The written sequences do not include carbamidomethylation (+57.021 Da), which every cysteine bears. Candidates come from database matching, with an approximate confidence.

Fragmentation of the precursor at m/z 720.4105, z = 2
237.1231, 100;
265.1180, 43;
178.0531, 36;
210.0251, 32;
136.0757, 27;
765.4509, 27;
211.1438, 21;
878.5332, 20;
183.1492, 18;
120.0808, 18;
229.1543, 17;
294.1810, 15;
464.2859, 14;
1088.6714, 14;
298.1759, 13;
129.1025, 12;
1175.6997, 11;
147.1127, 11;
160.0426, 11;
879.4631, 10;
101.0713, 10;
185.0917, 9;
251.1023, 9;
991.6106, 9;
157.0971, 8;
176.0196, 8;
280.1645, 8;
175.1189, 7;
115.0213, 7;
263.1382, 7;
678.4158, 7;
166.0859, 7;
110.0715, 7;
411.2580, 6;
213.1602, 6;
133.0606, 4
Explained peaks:
147.1127,y1 +K
294.1810,y2 +F
464.2859,y4 +GI
678.4158,y6 +TI
765.4509,y7 +S
878.5332,y8 +L
991.6106,y9 +L
1088.6714,y10 +P
1175.6997,y11 +S
265.1180,b2 +TY
129.1025,y1-H2O
237.1231,a2
157.0971,internal-SP-CO
183.1492,internal-PL-CO
185.0917,internal-SP
211.1438,internal-PL
251.1023,internal-YS
280.1645,internal-SPL-H2O
298.1759,internal-SPL
411.2580,internal-SPLL
120.0808,immonium F
136.0757,immonium Y
Assignment: TYSPLLSTIGIFK, 99%
PTMs: none; Elemental formula: C69H110N14O19; Calculated mass: 1438.8072 Da; Precursor error: -0.5 ppm; Share of listed intensity explained: 71%; Backbone bonds with an ion: 9 of 12; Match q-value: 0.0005

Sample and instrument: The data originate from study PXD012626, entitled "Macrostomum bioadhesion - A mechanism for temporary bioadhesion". Species of origin: Macrostomum lignano. The sample: strain: DV1; material: adhesive footprints. The protease used was trypsin. The peptide ions were fragmented by HCD; the mass spectrometer was Q Exactive.